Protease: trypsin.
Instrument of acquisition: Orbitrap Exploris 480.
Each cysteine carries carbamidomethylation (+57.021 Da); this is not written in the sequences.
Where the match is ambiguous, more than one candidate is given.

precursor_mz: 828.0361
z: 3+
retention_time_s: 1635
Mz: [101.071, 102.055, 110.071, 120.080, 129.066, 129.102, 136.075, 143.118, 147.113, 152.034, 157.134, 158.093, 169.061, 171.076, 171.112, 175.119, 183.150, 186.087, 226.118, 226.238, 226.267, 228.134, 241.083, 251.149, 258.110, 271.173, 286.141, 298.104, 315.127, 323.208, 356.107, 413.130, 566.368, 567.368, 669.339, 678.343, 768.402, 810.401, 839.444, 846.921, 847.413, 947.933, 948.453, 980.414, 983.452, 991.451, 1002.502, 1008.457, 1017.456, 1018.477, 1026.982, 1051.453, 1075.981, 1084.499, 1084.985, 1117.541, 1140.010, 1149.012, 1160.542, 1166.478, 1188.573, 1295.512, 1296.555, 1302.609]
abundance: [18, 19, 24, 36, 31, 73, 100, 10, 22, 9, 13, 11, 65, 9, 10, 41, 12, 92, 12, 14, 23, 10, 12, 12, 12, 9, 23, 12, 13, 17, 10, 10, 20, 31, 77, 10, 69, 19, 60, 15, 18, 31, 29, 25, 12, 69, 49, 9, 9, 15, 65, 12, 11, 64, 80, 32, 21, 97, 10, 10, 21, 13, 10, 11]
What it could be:
#1 GQEDASSDRFSNADYAVSYMLR 0.99
Mods: none | Elemental formula: C104H156N30O39S | Monoisotopic mass: 2481.0867 Da | Precursor mass error: -0.1 ppm | Explained intensity: 64% | Backbone bonds with an ion: 14 of 21 | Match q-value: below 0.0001 | Order taken from the database: G1-Q2, S7-D8, R9-S11, S18-L21
Fragment annotation:
- 101.071: Q immonium
- 102.055: E immonium
- 120.080: F immonium
- 136.075: Y immonium
- 143.118: int(AV-28)
- 158.093: a2
- 169.061: b2-17
- 171.112: int(AV)
- 175.119: y1
- 186.087: b2
- 258.110: int(QE)
- 271.173: y2-17
- 298.104: b3-17
- 315.127: b3
- 413.130: b4-17
- 669.339: y5
- 768.402: y6
- 839.444: y7
- 846.921: y14^2
- 947.933: y16^2
- 991.451: y17^2
- 1002.502: y8
- 1018.477: y18-17^2
- 1026.982: y18^2
- 1075.981: y19-17^2
- 1084.499: y19^2
- 1117.541: y9
- 1140.010: y20-18^2
- 1149.012: y20^2
- 1188.573: y10
- 1302.609: y11